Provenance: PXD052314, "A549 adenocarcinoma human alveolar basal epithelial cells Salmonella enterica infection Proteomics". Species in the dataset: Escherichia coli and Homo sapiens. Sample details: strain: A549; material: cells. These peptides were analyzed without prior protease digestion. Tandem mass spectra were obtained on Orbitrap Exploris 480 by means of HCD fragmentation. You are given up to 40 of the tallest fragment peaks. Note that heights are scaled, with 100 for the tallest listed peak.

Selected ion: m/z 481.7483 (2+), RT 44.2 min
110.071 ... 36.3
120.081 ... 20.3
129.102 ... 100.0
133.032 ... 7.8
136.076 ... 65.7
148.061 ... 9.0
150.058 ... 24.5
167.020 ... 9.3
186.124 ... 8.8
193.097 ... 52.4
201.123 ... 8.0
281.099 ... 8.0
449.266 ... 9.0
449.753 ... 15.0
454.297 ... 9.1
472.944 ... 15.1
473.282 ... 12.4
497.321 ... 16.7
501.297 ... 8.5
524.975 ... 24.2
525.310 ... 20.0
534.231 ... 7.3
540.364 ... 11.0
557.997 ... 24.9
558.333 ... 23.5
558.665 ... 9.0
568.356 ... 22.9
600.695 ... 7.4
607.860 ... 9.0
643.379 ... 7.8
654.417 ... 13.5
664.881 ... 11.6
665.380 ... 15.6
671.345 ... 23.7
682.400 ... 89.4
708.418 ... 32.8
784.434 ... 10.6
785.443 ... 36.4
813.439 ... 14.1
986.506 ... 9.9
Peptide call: RLINANMM 0.99
Precursor mass error: -1.8 ppm | Explained intensity: 28% | Bonds covered: 4 of 7 | Protein match: 26S proteasome non-ATPase regulatory subunit 14 (PSMD14, O00487) | Protein positions: 161-168 | Organism: Homo sapiens | Stretches of unproven order: R1-N4
Identified fragments: 150.058 [y1+], 281.099 [y2+], 497.321 [b4+], 540.364 [a5+], 568.356 [b5+], 665.380 [b6-NH3+], 682.400 [b6+], 785.443 [a7+], 813.439 [b7+]